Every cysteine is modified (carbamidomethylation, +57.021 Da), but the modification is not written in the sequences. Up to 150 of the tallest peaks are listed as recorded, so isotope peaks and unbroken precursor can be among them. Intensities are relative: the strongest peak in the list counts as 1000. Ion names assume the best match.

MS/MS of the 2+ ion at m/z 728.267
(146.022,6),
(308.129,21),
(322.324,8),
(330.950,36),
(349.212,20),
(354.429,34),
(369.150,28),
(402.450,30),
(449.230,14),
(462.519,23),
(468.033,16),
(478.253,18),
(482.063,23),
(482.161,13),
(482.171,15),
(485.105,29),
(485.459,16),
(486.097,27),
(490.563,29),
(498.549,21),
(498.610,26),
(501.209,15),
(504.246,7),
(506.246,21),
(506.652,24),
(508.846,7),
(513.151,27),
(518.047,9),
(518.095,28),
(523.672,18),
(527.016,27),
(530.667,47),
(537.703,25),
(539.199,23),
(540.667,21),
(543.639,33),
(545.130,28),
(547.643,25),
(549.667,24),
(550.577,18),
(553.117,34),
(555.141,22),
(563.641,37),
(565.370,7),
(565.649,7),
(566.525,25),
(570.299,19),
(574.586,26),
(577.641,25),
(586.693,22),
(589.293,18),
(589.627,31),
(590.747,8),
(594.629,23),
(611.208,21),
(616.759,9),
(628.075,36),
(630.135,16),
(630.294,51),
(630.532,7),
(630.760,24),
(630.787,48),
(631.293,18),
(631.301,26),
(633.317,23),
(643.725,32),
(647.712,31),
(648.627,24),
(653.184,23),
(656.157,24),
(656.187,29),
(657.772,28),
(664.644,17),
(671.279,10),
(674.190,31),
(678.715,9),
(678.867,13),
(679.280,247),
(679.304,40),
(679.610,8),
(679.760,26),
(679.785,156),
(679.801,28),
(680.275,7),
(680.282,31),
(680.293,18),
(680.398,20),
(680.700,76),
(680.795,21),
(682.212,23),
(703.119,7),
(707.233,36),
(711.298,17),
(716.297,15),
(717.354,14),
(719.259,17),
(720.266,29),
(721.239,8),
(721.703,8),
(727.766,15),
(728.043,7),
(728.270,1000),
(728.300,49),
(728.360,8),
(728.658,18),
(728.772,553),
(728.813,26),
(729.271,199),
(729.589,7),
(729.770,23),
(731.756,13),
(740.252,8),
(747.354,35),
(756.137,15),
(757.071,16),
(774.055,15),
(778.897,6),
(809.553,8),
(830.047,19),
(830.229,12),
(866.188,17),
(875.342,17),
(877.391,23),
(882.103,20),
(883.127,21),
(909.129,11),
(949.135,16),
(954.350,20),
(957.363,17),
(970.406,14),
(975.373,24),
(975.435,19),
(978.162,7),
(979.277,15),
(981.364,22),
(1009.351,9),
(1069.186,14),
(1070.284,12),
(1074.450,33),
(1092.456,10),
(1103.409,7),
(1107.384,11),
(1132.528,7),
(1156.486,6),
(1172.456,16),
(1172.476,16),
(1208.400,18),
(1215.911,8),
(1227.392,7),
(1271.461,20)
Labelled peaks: y3 +TTK = 349.212; y4 +E = 478.253; y6 +S(ph)A = 716.297; y9 +EEE = 1103.409; b4 = 482.161; b5 +E = 611.208; b6 +E = 740.252; b10 = 1208.400; y7-H3PO4 = 747.354; y8-NH3 = 957.363; y10-H3PO4 = 1172.456; b9-H3PO4 = 1009.351; p-H3PO4^2+ = 679.280; p-H2O^2+ = 719.259; p^2+ = 728.270
Top hit: GKS(ph)EEES(ph)AETTK
Probability: 0.95
Modifications: phosphorylation on S3 and phosphorylation on S7
Formula: C51H88N14O31P2
Monoisotopic mass: 1454.5215 Da
Bond coverage: 7 of 11
Stretches of unproven order: G1-S3, S7-A8, T11-K12

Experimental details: The material is from Homo sapiens. Recorded for this sample: strain: HEK293T; material: cell lysate; extract: TiO2 phosphopeptide enrichment. Peptides were produced with trypsin as the protease.